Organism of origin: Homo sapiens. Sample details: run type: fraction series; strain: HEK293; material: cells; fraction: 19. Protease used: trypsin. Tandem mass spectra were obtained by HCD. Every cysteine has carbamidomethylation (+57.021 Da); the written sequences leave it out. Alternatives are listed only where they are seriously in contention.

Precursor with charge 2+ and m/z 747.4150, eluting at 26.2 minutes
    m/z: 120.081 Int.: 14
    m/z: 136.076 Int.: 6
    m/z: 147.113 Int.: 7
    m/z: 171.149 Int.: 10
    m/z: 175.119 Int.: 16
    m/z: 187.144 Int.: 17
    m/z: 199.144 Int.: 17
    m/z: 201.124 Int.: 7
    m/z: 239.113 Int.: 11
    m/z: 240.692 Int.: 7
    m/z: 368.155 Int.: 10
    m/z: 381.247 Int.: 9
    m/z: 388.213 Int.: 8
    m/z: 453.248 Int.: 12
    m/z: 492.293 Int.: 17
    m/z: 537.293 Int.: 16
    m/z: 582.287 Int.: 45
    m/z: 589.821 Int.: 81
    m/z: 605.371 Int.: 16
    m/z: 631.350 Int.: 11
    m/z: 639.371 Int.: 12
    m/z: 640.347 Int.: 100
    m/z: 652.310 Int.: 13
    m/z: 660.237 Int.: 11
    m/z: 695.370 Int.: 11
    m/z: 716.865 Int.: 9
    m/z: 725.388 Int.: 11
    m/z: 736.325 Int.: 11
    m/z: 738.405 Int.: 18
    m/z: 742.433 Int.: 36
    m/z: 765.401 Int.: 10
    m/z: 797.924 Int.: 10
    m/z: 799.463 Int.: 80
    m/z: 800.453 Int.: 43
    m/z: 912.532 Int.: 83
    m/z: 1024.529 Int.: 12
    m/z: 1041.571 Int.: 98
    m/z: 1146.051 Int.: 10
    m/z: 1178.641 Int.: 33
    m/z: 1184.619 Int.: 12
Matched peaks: y11 2+ at 640.347, y9 at 1041.571, y8 at 912.532, y10 2+ at 589.821, y7 at 799.463, b5 at 582.287, y6 at 742.433, y10 at 1178.641, parent-H2O 2+ at 738.405, y4 at 492.293, a2 at 187.144, y5 at 605.371, y1 at 175.119, F immonium at 120.081, b4 at 453.248, y11-H2O 2+ at 631.350, b6 at 695.370, int TH at 239.113, int THE at 368.155
Candidates:
  TLTHEIGHIFGLR	near certain
PTMs: none
Calculated monoisotopic mass: 1492.8150 Da
Backbone bonds with an ion: 9 of 12
Source protein: Archaemetzincin-2 (AMZ2, Q86W34)
Location: 251-263
Organism: Homo sapiens
Stretches of unproven order: T1-L2, F10-L12